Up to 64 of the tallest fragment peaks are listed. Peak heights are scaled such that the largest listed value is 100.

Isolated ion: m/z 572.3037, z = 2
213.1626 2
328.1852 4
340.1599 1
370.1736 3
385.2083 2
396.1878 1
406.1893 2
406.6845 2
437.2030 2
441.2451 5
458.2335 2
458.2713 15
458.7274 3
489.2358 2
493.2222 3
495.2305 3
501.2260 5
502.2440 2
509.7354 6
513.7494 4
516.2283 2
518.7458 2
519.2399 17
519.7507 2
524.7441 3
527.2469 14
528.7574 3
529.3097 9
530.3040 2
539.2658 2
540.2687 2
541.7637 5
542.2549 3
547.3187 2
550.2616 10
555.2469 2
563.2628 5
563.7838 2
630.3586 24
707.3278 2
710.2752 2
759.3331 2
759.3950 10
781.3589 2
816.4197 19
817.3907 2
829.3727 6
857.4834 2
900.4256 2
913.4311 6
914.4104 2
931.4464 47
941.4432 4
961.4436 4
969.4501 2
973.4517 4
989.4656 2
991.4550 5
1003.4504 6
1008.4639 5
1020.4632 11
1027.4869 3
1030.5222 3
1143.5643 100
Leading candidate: LVDGETAPVSR
Confidence: very strong, 99%
Modified residues: none | Molecular formula: C48H82N14O18 | Explained intensity: 35% | Backbone bonds with an ion: 7 of 10 | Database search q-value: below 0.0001 | From protein: LytR/AlgR-family transcriptional regulator (CCNA_03131, A0A0H3CCC8) | Protein positions: 240-250 | Taxon: Caulobacter vibrioides | Observed mass: 1142.593 Da | Residues the ladder does not order: P8-R11
Ions assigned:
213.1626 2 <b2>
328.1852 4 <b3>
340.1599 1 <unassigned>
370.1736 3 <unassigned>
385.2083 2 <b4>
396.1878 1 <unassigned>
406.1893 2 <unassigned>
406.6845 2 <unassigned>
437.2030 2 <unassigned>
441.2451 5 <y4-NH3>
458.2335 2 <unassigned>
458.2713 15 <y4>
458.7274 3 <unassigned>
489.2358 2 <unassigned>
493.2222 3 <unassigned>
495.2305 3 <unassigned>
501.2260 5 <unassigned>
502.2440 2 <unassigned>
509.7354 6 <unassigned>
513.7494 4 <unassigned>
516.2283 2 <unassigned>
518.7458 2 <unassigned>
519.2399 17 <unassigned>
519.7507 2 <unassigned>
524.7441 3 <unassigned>
527.2469 14 <unassigned>
528.7574 3 <unassigned>
529.3097 9 <y5>
530.3040 2 <unassigned>
539.2658 2 <unassigned>
540.2687 2 <unassigned>
541.7637 5 <unassigned>
542.2549 3 <unassigned>
547.3187 2 <unassigned>
550.2616 10 <unassigned>
555.2469 2 <unassigned>
563.2628 5 <unassigned>
563.7838 2 <precursor-NH3^2>
630.3586 24 <y6>
707.3278 2 <unassigned>
710.2752 2 <unassigned>
759.3331 2 <unassigned>
759.3950 10 <y7>
781.3589 2 <unassigned>
816.4197 19 <y8>
817.3907 2 <unassigned>
829.3727 6 <unassigned>
857.4834 2 <unassigned>
900.4256 2 <unassigned>
913.4311 6 <y9-H2O>
914.4104 2 <y9-NH3>
931.4464 47 <y9>
941.4432 4 <unassigned>
961.4436 4 <unassigned>
969.4501 2 <unassigned>
973.4517 4 <unassigned>
989.4656 2 <unassigned>
991.4550 5 <unassigned>
1003.4504 6 <unassigned>
1008.4639 5 <unassigned>
1020.4632 11 <unassigned>
1027.4869 3 <unassigned>
1030.5222 3 <y10>
1143.5643 100 <unassigned>

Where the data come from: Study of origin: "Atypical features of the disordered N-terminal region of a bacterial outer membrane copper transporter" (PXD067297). Material from Caulobacter vibrioides NA1000 was analysed. Recorded for this sample: strain: NA1000; medium: PYE. Digestion protease: trypsin. Measurements were performed with timsTOF Pro as the instrument.